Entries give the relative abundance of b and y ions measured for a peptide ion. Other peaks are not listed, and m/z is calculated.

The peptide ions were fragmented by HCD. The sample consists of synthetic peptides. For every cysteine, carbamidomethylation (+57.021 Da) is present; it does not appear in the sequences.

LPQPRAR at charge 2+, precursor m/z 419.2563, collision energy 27
175.119 [10] (y1) | 211.144 [4] (b2) | 314.188 [14] (y5++) | 362.714 [100] (y6++) | 499.310 [18] (y4) | 627.369 [7] (y5) | 724.421 [8] (y6)

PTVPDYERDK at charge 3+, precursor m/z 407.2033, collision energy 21
147.113 [7] (y1) | 199.108 [10] (b2) | 209.624 [1] (y3++) | 298.176 [14] (b3) | 355.677 [68] (y5++) | 418.241 [3] (y3) | 461.717 [100] (y7++) | 510.256 [22] (b5)
511.251 [51] (y8++) | 537.249 [9] (b9++) | 547.283 [7] (y4) | 561.775 [40] (y9++) | 710.347 [5] (y5) | 825.374 [3] (y6) | 922.427 [20] (y7)

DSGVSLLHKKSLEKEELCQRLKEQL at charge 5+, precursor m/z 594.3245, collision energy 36
132.102 [72] (y1) | 203.066 [100] (b2) | 260.088 [21] (b3) | 260.160 [21] (y2) | 359.156 [8] (b4) | 389.203 [5] (y3) | 446.188 [2] (b5) | 457.775 [3] (y7++)
517.298 [10] (y4) | 525.284 [12] (y12+++) | 533.306 [2] (b10++) | 537.790 [16] (y8++) | 551.305 [3] (b15+++) | 594.332 [88] (y9++) | 630.382 [3] (y5) | 635.003 [7] (y15+++)
658.853 [14] (y10++) | 677.702 [8] (y16+++) | 720.400 [19] (y17+++) | 723.375 [30] (y11++) | 761.933 [4] (b14++) | 766.086 [39] (y18+++) | 786.483 [6] (y6) | 787.422 [25] (y12++)
803.781 [25] (y19+++) | 841.476 [8] (y20+++) | 851.943 [13] (y13++) | 870.486 [27] (y21+++) | 908.485 [5] (y14++) | 951.527 [5] (y24+++) | 952.001 [16] (y15++) | 1016.049 [20] (y16++)
1074.572 [8] (y8) | 1080.096 [10] (y17++)

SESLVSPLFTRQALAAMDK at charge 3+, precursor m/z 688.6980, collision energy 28
147.113 [7] (y1) | 217.082 [34] (b2) | 262.140 [5] (y2) | 304.114 [19] (b3) | 393.180 [4] (y3) | 417.198 [8] (b4) | 464.217 [4] (y4) | 516.266 [3] (b5)
535.254 [3] (y5) | 682.871 [2] (y12++) | 719.376 [1] (y7) | 731.398 [38] (y13++) | 774.914 [100] (y14++) | 813.435 [4] (b8) | 824.448 [84] (y15++) | 880.990 [20] (y16++)
901.977 [1] (b17++) | 924.506 [84] (y17++) | 1104.583 [1] (y10)

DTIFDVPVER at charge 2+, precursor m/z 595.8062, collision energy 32
175.119 [10] (y1) | 217.082 [26] (b2) | 300.179 [1] (y5++) | 304.162 [2] (y2) | 330.166 [11] (b3) | 403.230 [1] (y3) | 431.227 [1] (y7++) | 477.234 [2] (b4)
487.769 [1] (y8++) | 500.283 [65] (y4) | 592.261 [2] (b5) | 599.351 [68] (y5) | 691.330 [1] (b6) | 714.378 [64] (y6) | 861.446 [100] (y7) | 974.531 [11] (y8)

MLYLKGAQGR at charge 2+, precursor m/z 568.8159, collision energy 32
175.119 [14] (y1) | 232.140 [5] (y2) | 245.132 [61] (b2) | 308.680 [15] (y6++) | 360.199 [6] (y3) | 365.222 [12] (y7++) | 408.195 [55] (b3) | 431.236 [10] (y4)
446.754 [55] (y8++) | 488.258 [100] (y5) | 503.296 [27] (y9++) | 521.279 [4] (b4) | 616.353 [89] (y6) | 706.396 [1] (b6) | 729.437 [52] (y7) | 777.433 [3] (b7)
892.500 [53] (y8) | 1005.584 [8] (y9)

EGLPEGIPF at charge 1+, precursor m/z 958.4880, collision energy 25
187.071 [1] (b2) | 263.139 [10] (y2) | 300.155 [2] (b3) | 376.223 [2] (y3) | 397.208 [29] (b4) | 433.245 [1] (y4) | 526.251 [12] (b5) | 583.272 [20] (b6)
659.340 [20] (y6) | 696.356 [100] (b7) | 772.424 [1] (y7) | 793.409 [2] (b8)

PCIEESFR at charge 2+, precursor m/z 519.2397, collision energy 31
175.119 [21] (y1) | 258.091 [87] (b2) | 322.187 [6] (y2) | 371.175 [13] (b3) | 409.219 [14] (y3) | 470.713 [12] (y7++) | 500.217 [3] (b4) | 538.262 [23] (y4)
667.305 [59] (y5) | 780.389 [100] (y6) | 940.419 [87] (y7)